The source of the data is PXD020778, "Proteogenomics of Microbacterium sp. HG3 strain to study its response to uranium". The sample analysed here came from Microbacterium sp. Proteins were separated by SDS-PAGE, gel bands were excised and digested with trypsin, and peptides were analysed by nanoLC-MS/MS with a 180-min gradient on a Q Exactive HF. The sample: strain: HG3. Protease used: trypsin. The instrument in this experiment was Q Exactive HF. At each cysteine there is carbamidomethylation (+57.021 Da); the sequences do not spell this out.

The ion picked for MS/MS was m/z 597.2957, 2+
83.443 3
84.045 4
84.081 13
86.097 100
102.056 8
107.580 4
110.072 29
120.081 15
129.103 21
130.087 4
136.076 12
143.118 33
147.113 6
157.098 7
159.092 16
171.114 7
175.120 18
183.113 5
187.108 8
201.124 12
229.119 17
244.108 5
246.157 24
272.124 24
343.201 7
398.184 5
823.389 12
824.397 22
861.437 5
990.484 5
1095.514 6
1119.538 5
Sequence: VGDVGEYLDAR
Conf.: confident
Modifications: none; Elemental formula: C51H80N14O19; Mass error: +3.7 ppm; Intensity explained: 53%; Bond coverage: 4 of 10; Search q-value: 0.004; Order taken from the database: V1-G2, V4-D9
Assignments:
175.12,y1
246.16,y2
157.10,b2
272.12,b3
129.10,a2
201.12,internal-LD-CO
229.12,internal-LD
84.05,imm(E-H2O)
86.10,imm(L/I)
102.06,imm(E)
136.08,imm(Y)